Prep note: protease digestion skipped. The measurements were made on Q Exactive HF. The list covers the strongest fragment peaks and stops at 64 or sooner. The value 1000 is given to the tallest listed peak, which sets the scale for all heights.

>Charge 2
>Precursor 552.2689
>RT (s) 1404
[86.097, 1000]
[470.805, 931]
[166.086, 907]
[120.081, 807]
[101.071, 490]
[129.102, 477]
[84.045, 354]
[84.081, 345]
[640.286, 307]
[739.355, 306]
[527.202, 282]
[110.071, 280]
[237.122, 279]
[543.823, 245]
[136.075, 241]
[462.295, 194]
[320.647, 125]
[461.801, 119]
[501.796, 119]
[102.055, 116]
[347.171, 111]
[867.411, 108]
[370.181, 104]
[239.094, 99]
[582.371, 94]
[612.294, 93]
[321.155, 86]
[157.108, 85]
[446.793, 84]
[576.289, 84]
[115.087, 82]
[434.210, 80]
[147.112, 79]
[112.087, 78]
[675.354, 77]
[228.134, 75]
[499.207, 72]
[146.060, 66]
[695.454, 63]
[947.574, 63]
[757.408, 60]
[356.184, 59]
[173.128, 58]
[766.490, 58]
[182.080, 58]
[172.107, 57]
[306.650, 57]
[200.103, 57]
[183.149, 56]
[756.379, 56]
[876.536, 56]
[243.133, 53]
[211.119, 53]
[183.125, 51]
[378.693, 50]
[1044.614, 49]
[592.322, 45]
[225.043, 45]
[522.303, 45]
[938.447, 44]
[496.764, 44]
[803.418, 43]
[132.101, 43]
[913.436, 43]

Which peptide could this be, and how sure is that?
M[Oxidation]QNHIVQAF
Conf.: 99%

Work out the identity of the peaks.
mz,ion
86.097,L/I immonium
166.086,y1
120.081,F immonium
101.071,Q immonium
84.045,Q-NH3 immonium
640.286,b5
739.355,b6
527.202,b4
110.071,H immonium
237.122,y2
320.647,b5^2+
347.171,y3-H2O
867.411,b7
370.181,b6^2+
612.294,a5
576.289,b5-CH4SO
434.210,b7^2+
675.354,b6-CH4SO
228.134,internal-VQ
499.207,a4
172.107,internal-QA-CO
200.103,internal-QA
938.447,b8
803.418,b7-CH4SO

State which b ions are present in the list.
b4, b5, b6, b7 and b8.

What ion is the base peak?
m/z 86.097 represents L/I immonium, namely the immonium ion of leucine or isoleucine.

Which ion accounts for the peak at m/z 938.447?
m/z 938.447 is labelled b8, which refers to the first 8 residues (MQNHIVQA), charge 1+.